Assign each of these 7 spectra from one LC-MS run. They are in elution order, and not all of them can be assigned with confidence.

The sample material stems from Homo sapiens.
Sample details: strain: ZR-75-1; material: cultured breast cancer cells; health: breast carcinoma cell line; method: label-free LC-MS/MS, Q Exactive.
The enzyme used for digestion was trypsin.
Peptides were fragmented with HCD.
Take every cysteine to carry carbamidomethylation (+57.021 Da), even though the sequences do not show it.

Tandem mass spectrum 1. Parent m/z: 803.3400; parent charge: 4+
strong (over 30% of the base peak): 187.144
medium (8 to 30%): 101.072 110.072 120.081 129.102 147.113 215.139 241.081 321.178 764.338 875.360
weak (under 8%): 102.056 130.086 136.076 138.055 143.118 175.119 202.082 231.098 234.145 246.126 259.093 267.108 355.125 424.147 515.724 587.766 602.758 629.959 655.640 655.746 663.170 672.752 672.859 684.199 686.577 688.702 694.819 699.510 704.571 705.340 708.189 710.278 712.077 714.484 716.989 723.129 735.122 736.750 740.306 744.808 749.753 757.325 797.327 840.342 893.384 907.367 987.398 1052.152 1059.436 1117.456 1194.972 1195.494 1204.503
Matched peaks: 147.113 y1 +K, 234.145 y2 +S, 321.178 y3 +S, 764.338 y7, 893.384 y8 +E, 515.724 y9++ +H, 1117.456 y10 +S, 1204.503 y11 +S, 602.758 y11++, 875.360 y17++, 1194.972 y23++, 215.139 b2 +TI, 129.102 y1-H2O, 130.086 y1-NH3, 757.325 b14-H2O++, 187.144 a2, 202.082 NS internal, 231.098 EE-CO internal, 241.081 EE-H2O internal, 259.093 EE internal, 267.108 HE internal, 101.072 Imm-Q, 102.056 Imm-E, 110.072 Imm-H, 120.081 Imm-F
Match: TIEENSFGSQTHEAASNSDSSHEGQEESSK selected as M+1
Confidence in the match: about even, 55%
Next best: TIEENSFGSQTHEAASN[+0.9840]SDSSHEGQEESSK (less likely, 25%)

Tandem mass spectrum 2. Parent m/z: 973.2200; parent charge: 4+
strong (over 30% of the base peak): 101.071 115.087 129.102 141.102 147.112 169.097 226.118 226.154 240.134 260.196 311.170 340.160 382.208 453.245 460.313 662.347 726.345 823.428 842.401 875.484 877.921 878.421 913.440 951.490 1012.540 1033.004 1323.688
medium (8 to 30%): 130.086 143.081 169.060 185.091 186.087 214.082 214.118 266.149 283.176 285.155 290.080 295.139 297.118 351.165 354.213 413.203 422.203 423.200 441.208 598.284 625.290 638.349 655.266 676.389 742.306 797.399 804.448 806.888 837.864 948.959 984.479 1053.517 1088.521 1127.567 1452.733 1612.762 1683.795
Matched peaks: 147.112 y1 +K, 260.196 y2 +L, 460.313 y4 +SI, 676.389 y6 +SE, 804.448 y7 +Q, 875.484 y8 +A, 1012.540 y9 +H, 1127.567 y10 +D, 1323.688 y12 +PV, 662.347 y12++, 1452.733 y13 +E, 1612.762 y14 +C, 806.888 y14++, 1683.795 y15 +A, 842.401 y15++, 877.921 y16++ +A, 948.959 y18++ +AA, 984.479 y19++ +A, 913.440 b18++, 1033.004 b21++ +PAA, 129.102 y1-H2O, 130.086 y1-NH3, 1088.521 y21-NH3++, 214.082 b3-H2O, 655.266 b7-H2O, 214.118 AAA internal, 240.134 PAA internal, 285.155 AAAA internal, 311.170 PAAA internal, 382.208 PAAAA internal, 413.203 PSVE internal, 423.200 VDHA internal, 453.245 PAAAAA internal, 598.284 PSVEGQ internal, 638.349 PKPSVE internal, 101.071 Imm-Q, 878.421 y16++ M+1
Match: GSSPQN[+0.9840]TTTPKPSVEGQQPAAAAACEPVDHAQSESILK
Confidence in the match: less likely, 25%
Next best: GSSPQ[+0.9840]NTTTPKPSVEGQQPAAAAACEPVDHAQSESILK (less likely, 20%); GSSPQNTTTPKPSVEGQQ[+0.9840]PAAAAACEPVDHAQSESILK (less likely, 15%); GSSPQNTTTPKPSVEGQ[+0.9840]QPAAAAACEPVDHAQSESILK (less likely, 15%)

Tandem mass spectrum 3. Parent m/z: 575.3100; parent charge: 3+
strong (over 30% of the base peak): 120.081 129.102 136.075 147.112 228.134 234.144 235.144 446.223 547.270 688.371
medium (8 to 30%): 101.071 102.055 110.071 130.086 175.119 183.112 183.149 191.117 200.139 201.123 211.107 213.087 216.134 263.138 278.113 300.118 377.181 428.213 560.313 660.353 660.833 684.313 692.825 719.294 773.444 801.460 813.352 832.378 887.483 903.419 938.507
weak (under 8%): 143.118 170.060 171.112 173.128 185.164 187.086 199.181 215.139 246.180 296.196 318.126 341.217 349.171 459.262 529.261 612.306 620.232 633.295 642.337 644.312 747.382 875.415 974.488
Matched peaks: 147.112 y1 +K, 234.144 y2 +S, 349.171 y3 +D, 446.223 y4 +P, 547.270 y5 +T, 660.353 y6 +L, 773.444 y7 +L, 887.483 y8 +N, 688.371 b11++, 130.086 y1-NH3, 216.134 y2-H2O, 428.213 y4-H2O, 529.261 y5-H2O, 642.337 y6-H2O, 129.102 a1, 200.139 NL-CO internal, 213.087 PD internal, 215.139 LT internal, 228.134 NL internal, 235.144 VY-CO internal, 263.138 VY internal, 278.113 YN internal, 300.118 PDS internal, 341.217 NLL internal, 377.181 VYN internal, 120.081 Imm-F, 136.075 Imm-Y
Match: [+43.0058]-IDFRVYNLLTPDSK
Confidence in the match: highly likely, 90%
Next best: none

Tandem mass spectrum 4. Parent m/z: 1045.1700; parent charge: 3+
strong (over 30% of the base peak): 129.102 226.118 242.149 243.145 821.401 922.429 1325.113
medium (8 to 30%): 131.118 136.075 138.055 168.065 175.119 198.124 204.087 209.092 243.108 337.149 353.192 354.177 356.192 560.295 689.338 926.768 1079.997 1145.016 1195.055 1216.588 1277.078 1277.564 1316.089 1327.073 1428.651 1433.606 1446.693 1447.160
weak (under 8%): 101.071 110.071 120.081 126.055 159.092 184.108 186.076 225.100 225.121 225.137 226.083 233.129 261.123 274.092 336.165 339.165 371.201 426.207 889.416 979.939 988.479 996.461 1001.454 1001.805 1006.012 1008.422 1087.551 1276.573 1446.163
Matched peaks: 175.119 y1 +R, 560.295 y4 +AWQ, 689.338 y5 +E, 889.416 y7 +AE, 988.479 y8 +V, 1087.551 y9 +V, 1216.588 y10 +E, 1428.651 y12 +PD, 821.401 y14++ +GR, 922.429 y16++ +SD, 979.939 y17++ +D, 1079.997 y19++ +TV, 1195.055 y21++ +TE, 1276.573 y22++ +Y, 1325.113 y23++ +P, 1446.163 y25++ +NK, 242.149 b2 +IQ, 356.192 b3 +N, 336.165 y5-H2O++, 1316.089 y23-H2O++, 225.121 b2-NH3, 339.165 b3-NH3, 233.129 PY-CO internal, 243.108 QN internal, 243.145 NK internal, 261.123 PY internal, 371.201 QNK internal, 426.207 DGRP internal, 101.071 Imm-Q, 136.075 Imm-Y, 159.092 Imm-W, 1277.078 y22++ M+1
Match: IQNKPYTETVDSDGRPDEVVAEEAWQR selected as M+1
Confidence in the match: highly likely, 90%
Next best: none

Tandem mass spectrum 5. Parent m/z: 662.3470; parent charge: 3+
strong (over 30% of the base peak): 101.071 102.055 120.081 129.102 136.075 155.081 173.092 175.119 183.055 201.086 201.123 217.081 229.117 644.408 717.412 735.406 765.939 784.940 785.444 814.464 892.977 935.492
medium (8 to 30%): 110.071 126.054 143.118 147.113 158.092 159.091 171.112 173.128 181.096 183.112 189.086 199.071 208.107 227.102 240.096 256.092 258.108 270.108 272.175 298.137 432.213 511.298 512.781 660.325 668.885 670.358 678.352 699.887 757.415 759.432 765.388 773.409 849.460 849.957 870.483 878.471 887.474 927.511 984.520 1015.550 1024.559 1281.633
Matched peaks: 175.119 y1 +R, 660.325 y5, 773.409 y6 +L, 699.887 y11++, 735.406 y12++ +A, 784.940 y13++ +V, 849.460 y14++ +E, 892.977 y15++ +S, 201.086 b2 +AE, 158.092 y1-NH3, 270.108 b3-H2O, 173.092 a2, 101.071 Imm-Q, 102.055 Imm-E, 785.444 y13++ M+1, 849.957 y14++ M+1
Match: AESEVANLRLELVEQER
Confidence in the match: almost certain, 99%
Next best: none

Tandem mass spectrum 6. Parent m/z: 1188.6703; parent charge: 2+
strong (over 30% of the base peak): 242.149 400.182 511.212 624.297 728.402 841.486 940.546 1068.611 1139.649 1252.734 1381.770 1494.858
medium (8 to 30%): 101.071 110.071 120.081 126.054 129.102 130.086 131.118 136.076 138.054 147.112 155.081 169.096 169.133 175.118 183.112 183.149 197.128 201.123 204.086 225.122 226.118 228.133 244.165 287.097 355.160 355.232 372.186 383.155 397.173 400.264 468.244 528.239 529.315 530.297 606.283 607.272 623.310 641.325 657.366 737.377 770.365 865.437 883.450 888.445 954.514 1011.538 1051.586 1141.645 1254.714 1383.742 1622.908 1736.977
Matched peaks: 147.112 y1 +K, 244.165 y2 +P, 400.264 y3 +R, 657.366 y5 +QE, 728.402 y6 +A, 841.486 y7 +L, 940.546 y8 +V, 1068.611 y9 +Q, 1139.649 y10 +A, 1252.734 y11 +L, 1381.770 y12 +E, 1494.858 y13 +L, 1622.908 y14 +Q, 242.149 b2 +LQ, 355.232 b3 +L, 641.325 b6 +N[+0.9840]GN, 129.102 y1-H2O, 130.086 y1-NH3, 1051.586 y9-NH3, 225.122 b2-NH3, 623.310 b6-H2O, 624.297 b6-NH3, 737.377 b7-NH3, 865.437 b8-NH3, 228.133 NL internal, 287.097 N[+0.9840]GN internal, 400.182 LN[+0.9840]GN internal, 101.071 Imm-Q
Match: LQLN[+0.9840]GNLQLELAQVLAQERPK
Confidence in the match: about even, 60%
Next best: LQLNGN[+0.9840]LQLELAQVLAQERPK (about even, 40%)

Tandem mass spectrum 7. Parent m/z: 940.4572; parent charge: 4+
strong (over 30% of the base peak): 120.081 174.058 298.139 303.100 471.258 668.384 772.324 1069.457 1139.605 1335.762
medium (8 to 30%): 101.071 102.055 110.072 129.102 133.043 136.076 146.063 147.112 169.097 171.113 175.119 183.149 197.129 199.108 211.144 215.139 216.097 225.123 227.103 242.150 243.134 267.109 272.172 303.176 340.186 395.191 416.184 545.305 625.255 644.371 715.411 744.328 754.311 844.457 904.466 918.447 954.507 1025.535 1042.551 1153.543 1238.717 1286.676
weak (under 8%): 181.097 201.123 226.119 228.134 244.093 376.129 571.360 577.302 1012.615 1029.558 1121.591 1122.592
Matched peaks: 175.119 y1 +R, 303.176 y3 +GA, 545.305 y5 +LE, 644.371 y6 +V, 715.411 y7 +A, 844.457 y8 +E, 471.258 y9++ +P, 1042.551 y10 +T, 1139.605 y11 +P, 1286.676 y12 +F, 267.109 b2 +HE, 625.255 b5 +TEQ, 772.324 b6 +F, 1069.457 b9 +PAE, 918.447 b16++, 1025.535 y10-NH3, 1121.591 y11-H2O, 1122.592 y11-NH3, 754.311 b6-H2O, 744.328 a6, 169.097 PA internal, 171.113 AV internal, 181.097 PT-H2O internal, 183.149 PL-CO internal, 199.108 PT internal, 211.144 PL internal, 215.139 LE-CO internal, 216.097 SQ internal, 225.123 LE-H2O internal, 227.103 EP internal, 243.134 LE internal, 298.139 PAE internal, 340.186 EPL internal, 376.129 CSQ internal, 395.191 PAEP internal, 101.071 Imm-Q, 102.055 Imm-E, 110.072 Imm-H, 120.081 Imm-F, 133.043 Imm-C(cam), 136.076 Imm-Y
Match: HETEQFPAEPLELAKDYVCSQFPTPEAVLEGAR
Confidence in the match: highly likely, 90%
Next best: none